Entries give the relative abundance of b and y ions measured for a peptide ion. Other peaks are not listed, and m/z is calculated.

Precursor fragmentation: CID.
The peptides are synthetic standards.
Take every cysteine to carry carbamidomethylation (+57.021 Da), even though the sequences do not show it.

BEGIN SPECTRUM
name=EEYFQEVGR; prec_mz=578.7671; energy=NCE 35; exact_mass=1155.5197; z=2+
175.119 38 = y1
232.140 855 = y2
259.092 95 = b2
331.209 553 = y3
368.193 76 = y6++
422.156 53 = b3
449.725 372 = y7++
460.251 1000 = y4
514.246 22 = y8++
588.310 827 = y5
697.283 51 = b5
735.378 421 = y6
826.325 37 = b6
898.442 328 = y7
925.394 112 = b7
982.415 22 = b8
1027.484 3 = y8
END SPECTRUM

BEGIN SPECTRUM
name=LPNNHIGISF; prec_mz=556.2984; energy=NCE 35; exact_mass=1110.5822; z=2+
166.086 71 = y1
211.144 27 = b2
253.118 482 = y2
288.648 5 = b5++
325.187 7 = b3
337.187 1 = y6++
345.190 10 = b6++
366.202 27 = y3
373.701 117 = b7++
394.208 12 = y7++
423.224 52 = y4
430.243 131 = b8++
439.230 17 = b4
451.230 93 = y8++
473.759 394 = b9++
499.756 1000 = y9++
536.308 123 = y5
576.289 169 = b5
673.367 35 = y6
689.373 283 = b6
746.394 203 = b7
787.410 26 = y7
859.478 626 = b8
901.453 129 = y8
946.510 78 = b9
998.505 66 = y9
END SPECTRUM

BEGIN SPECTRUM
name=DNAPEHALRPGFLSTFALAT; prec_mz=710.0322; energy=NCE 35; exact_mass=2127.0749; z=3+
230.077 18 = b2
301.114 17 = b3
304.187 3 = y3
368.156 1 = b7++
375.224 5 = y4
398.167 1 = b4
424.698 2 = b8++
502.749 62 = b9++
522.292 6 = y5
527.210 5 = b5
551.275 3 = b10++
579.786 35 = b11++
623.340 4 = y6
640.854 27 = y12++
653.320 30 = b12++
664.269 60 = b6
697.396 3 = y13++
709.862 3 = b13++
710.372 3 = y7
735.306 10 = b7
753.378 19 = b14++
801.444 3 = y15++
803.902 35 = b15++
823.456 4 = y8
848.390 16 = b8
865.965 9 = y16++
877.436 87 = b16++
912.955 639 = b17++
914.491 131 = y17++
950.010 6 = y18++
969.497 1000 = b18++
970.524 175 = y9
1005.016 253 = b19++
1027.546 31 = y10
1101.544 1 = b10
1124.599 5 = y11
1158.565 1 = b11
1305.633 1 = b12
1418.718 1 = b13
END SPECTRUM

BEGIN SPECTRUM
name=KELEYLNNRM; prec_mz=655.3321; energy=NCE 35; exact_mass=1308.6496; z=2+
258.145 10 = b2
306.159 2 = y2
324.168 6 = y5++
332.171 1 = b5++
371.229 11 = b3
420.202 4 = y3
500.271 11 = b4
580.807 1000 = b9++
591.285 34 = y9++
663.335 3 = b5
776.419 28 = b6
810.393 9 = y6
890.462 12 = b7
939.435 9 = y7
1004.505 2 = b8
1052.519 8 = y8
1160.606 28 = b9
1181.562 19 = y9
END SPECTRUM

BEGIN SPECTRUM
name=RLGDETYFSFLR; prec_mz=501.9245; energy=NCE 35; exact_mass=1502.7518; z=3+
164.111 1 = b3++
175.119 34 = y1
218.139 4 = y3++
221.624 1 = b4++
261.655 39 = y4++
270.192 5 = b2
286.145 15 = b5++
288.203 96 = y2
335.190 719 = y5++
336.669 111 = b6++
416.721 297 = y6++
418.201 623 = b7++
435.271 285 = y3
442.241 18 = b4
467.245 40 = y7++
491.735 479 = b8++
522.303 714 = y4
531.766 4 = y8++
535.251 229 = b9++
571.283 88 = b5
589.280 6 = y9++
608.785 41 = b10++
665.327 144 = b11++
669.372 1000 = y5
672.331 336 = b6
674.333 23 = y11++
832.435 76 = y6
835.394 392 = b7
933.483 5 = y7
982.463 19 = b8
1069.495 1 = b9
1216.563 2 = b10
END SPECTRUM

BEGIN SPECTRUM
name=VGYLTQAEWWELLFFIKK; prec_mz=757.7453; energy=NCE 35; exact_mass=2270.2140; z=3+
268.184 5 = y4++
275.208 113 = y2
320.160 357 = b3
388.292 29 = y3
398.260 16 = y6++
433.245 145 = b4
454.802 28 = y7++
519.323 5 = y8++
534.292 89 = b5
535.360 60 = y4
612.363 15 = y9++
662.351 102 = b6
682.429 54 = y5
733.388 43 = b7
769.924 156 = y11++
795.513 57 = y6
805.443 768 = y12++
862.430 54 = b8
869.472 1000 = y13++
908.597 23 = y7
1037.639 28 = y8
1063.062 14 = b17++
1223.719 17 = y9
1234.589 3 = b10
1363.632 12 = b11
1409.798 10 = y10
1538.841 2 = y11
1589.800 3 = b13
1609.878 2 = y12
1737.936 1 = y13
END SPECTRUM

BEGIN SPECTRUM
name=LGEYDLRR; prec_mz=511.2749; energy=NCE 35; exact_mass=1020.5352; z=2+
171.113 141 = b2
175.119 459 = y1
280.169 70 = y4++
300.155 204 = b3
331.220 47 = y2
361.701 975 = y5++
424.219 8 = b7++
426.222 341 = y6++
444.304 1000 = y3
454.733 551 = y7++
463.219 72 = b4
559.331 97 = y4
578.246 364 = b5
691.330 19 = b6
722.394 56 = y5
847.431 565 = b7
851.437 11 = y6
908.458 20 = y7
END SPECTRUM

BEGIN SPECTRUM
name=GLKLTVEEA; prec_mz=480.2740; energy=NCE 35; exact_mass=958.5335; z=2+
171.113 59 = b2
219.098 268 = y2
257.173 1 = b5++
299.208 178 = b3
306.708 5 = b6++
348.140 324 = y3
371.229 122 = b7++
395.221 26 = y7++
412.292 277 = b4
435.750 1000 = b8++
447.209 329 = y4
513.340 539 = b5
548.256 195 = y5
612.408 867 = b6
661.340 537 = y6
741.451 983 = b7
789.435 337 = y7
870.493 392 = b8
902.519 1 = y8
END SPECTRUM

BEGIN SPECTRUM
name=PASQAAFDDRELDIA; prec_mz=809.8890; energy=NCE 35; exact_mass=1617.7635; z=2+
256.129 12 = b3
318.166 4 = y3
384.188 22 = b4
416.214 3 = y7++
431.250 6 = y4
455.225 32 = b5
526.262 10 = b6
530.246 21 = b10++
547.262 9 = y9++
560.293 9 = y5
618.299 13 = y11++
651.310 28 = b12++
673.330 1000 = b7
682.328 18 = y12++
708.823 265 = b13++
716.394 91 = y6
725.844 17 = y13++
761.363 36 = y14++
765.365 539 = b14++
788.357 118 = b8
831.421 15 = y7
903.384 32 = b9
946.448 20 = y8
1059.485 17 = b10
1093.516 12 = y9
1164.553 63 = y10
1188.528 5 = b11
1235.590 46 = y11
1301.612 26 = b12
1363.649 8 = y12
1416.639 14 = b13
1450.681 27 = y13
1521.718 3 = y14
1529.723 1 = b14
END SPECTRUM

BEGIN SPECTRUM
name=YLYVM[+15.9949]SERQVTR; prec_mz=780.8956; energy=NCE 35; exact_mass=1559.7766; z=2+
276.167 148 = y2
277.155 290 = b2
375.235 335 = y3
438.238 201 = y7++
440.218 599 = b3
503.294 414 = y4
529.752 125 = b8++
539.286 427 = b4
561.290 93 = y9++
642.822 200 = y10++
643.316 204 = b10++
659.395 986 = y5
686.322 520 = b5
699.364 82 = y11++
773.354 1000 = b6
788.437 25 = y6
902.396 265 = b7
1058.498 67 = b8
1121.573 43 = y9
1186.556 31 = b9
1285.625 309 = b10
1386.672 165 = b11
END SPECTRUM

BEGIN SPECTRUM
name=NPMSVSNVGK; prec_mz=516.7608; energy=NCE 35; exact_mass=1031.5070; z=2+
147.113 8 = y1
204.134 133 = y2
212.103 147 = b2
252.642 11 = y5++
302.177 8 = y6++
303.203 86 = y3
343.143 293 = b3
411.213 378 = y8++
417.246 271 = y4
430.175 116 = b4
459.739 1000 = y9++
504.278 607 = y5
529.244 24 = b5
603.346 359 = y6
616.276 96 = b6
690.378 962 = y7
730.319 21 = b7
821.419 342 = y8
829.387 120 = b8
886.409 34 = b9
918.471 16 = y9
END SPECTRUM

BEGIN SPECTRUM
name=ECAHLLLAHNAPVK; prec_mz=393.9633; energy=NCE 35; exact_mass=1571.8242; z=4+
147.113 10 = y1
246.142 6 = y7+++
246.181 6 = y2
264.661 4 = y5++
283.836 71 = y8+++
290.081 6 = b2
306.134 2 = b5++
321.531 10 = y9+++
333.190 55 = y6++
343.234 105 = y3
349.180 11 = b9+++
359.226 44 = y10+++
362.676 15 = b6++
368.709 184 = y7++
387.194 4 = b10+++
404.912 360 = y11+++
410.873 25 = b11+++
414.271 8 = y4
425.251 1000 = y8++
428.591 1000 = y12+++
454.737 1 = b8++
476.247 19 = b13+++
481.793 119 = y9++
481.934 119 = y13+++
498.177 37 = b4
523.266 3 = b9++
528.314 29 = y5
538.335 30 = y10++
606.864 33 = y11++
615.806 4 = b11++
664.332 2 = b12++
665.373 5 = y6
724.345 1 = b6
END SPECTRUM

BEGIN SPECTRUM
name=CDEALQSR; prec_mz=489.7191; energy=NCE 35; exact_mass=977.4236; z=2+
175.119 70 = y1
252.150 7 = y4++
262.151 470 = y2
276.065 404 = b2
352.190 13 = y6++
390.210 921 = y3
405.107 579 = b3
476.145 497 = b4
503.294 1000 = y4
574.331 859 = y5
589.229 199 = b5
703.373 731 = y6
717.287 140 = b6
804.319 39 = b7
818.400 94 = y7
END SPECTRUM

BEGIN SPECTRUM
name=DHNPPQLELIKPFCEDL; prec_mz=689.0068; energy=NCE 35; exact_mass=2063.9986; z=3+
247.129 66 = y2
253.093 7 = b2
281.124 3 = b5++
345.154 19 = b6++
367.136 14 = b3
376.171 34 = y3
401.696 36 = b7++
464.189 15 = b4
466.217 91 = b8++
511.255 25 = y8++
522.759 285 = b9++
536.202 81 = y4
561.242 25 = b5
579.301 654 = b10++
632.318 174 = y10++
643.349 473 = b11++
683.271 8 = y5
689.300 2 = b6
691.875 2 = b12++
752.889 18 = y12++
765.409 118 = b13++
780.323 345 = y6
801.416 36 = y13++
802.384 45 = b7
845.424 299 = b14++
849.942 38 = y14++
908.418 289 = y7
909.946 543 = b15++
931.427 80 = b8
967.459 1000 = b16++
975.493 24 = y16++
1021.502 87 = y8
1044.511 54 = b9
1134.586 35 = y9
1157.595 134 = b10
1263.629 7 = y10
1285.690 1 = b11
1376.713 1 = y11
END SPECTRUM